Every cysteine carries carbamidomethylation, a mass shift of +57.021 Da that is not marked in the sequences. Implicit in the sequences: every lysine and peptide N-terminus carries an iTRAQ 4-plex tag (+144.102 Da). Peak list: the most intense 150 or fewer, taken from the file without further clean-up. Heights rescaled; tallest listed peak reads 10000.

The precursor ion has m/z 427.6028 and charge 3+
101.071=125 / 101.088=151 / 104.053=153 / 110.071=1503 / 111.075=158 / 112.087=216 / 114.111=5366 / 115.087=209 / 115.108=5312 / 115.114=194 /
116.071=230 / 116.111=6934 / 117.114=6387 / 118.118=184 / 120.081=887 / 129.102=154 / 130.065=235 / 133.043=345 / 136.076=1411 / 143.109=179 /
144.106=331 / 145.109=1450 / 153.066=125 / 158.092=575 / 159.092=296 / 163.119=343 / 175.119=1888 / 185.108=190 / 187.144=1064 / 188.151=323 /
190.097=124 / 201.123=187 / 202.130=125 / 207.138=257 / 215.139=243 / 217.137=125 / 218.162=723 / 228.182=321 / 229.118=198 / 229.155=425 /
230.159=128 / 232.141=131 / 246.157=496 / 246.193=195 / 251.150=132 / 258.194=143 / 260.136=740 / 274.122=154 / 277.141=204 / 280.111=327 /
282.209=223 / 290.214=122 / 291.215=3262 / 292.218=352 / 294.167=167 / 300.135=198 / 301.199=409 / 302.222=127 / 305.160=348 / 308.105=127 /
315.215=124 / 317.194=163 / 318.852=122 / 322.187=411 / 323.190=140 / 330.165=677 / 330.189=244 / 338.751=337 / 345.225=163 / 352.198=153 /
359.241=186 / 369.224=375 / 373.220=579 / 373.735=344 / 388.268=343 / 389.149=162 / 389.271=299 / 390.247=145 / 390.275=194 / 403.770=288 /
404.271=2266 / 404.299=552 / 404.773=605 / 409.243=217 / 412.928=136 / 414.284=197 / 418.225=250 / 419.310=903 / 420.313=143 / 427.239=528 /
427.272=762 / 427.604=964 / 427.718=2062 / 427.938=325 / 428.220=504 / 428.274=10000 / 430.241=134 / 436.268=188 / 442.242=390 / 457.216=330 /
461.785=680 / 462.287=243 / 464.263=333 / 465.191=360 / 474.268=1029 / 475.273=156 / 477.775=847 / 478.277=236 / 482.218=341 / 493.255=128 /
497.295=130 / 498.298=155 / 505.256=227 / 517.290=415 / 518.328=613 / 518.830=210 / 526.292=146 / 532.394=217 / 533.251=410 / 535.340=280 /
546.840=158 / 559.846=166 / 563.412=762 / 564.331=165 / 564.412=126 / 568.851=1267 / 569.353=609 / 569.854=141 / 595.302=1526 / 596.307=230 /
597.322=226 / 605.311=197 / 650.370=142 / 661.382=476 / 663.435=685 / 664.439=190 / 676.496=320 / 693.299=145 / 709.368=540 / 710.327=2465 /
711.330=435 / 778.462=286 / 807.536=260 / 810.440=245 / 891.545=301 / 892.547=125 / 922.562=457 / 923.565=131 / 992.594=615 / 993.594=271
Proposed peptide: TLDMIKK - 99%
Elemental formula: C49[13C]9H105N12[15N]3O14S
Calculated mass: 1279.7899 Da
Precursor mass error: -2.6 ppm
Bond coverage: 6 of 6
Neutral mass: 1279.787 Da
Order not fixed by the main ion series: none
Peak annotations: 104.053 imm M, 114.111 tag reporter, 115.108 tag reporter, 115.114 tag reporter, 116.111 tag reporter, 117.114 tag reporter, 118.118 tag reporter isotope, 145.109 intact tag, 218.162 a1, 246.157 b1, 282.209 y2^2, 291.215 y1, 292.218 y1 isotope, 338.751 y3^2, 359.241 b2, 404.271 y4^2, 404.773 y4^2 isotope, 427.604 parent^3, 427.938 parent^3 isotope, 461.785 y5^2, 462.287 y5^2 isotope, 474.268 b3, 475.273 b3 isotope, 518.328 y6^2, 518.830 y6^2 isotope, 563.412 y2, 564.412 y2 isotope, 605.311 b4, 676.496 y3, 807.536 y4, 922.562 y5, 923.565 y5 isotope

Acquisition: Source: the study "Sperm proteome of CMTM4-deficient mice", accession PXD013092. This sample is of Mus musculus origin. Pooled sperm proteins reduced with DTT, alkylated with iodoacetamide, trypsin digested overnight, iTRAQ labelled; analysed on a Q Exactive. Conditions of this sample: material: sperm; itraq mix: Cmtm4 knockout and wild type. Protease for the digest: trypsin. Which instrument? Q Exactive.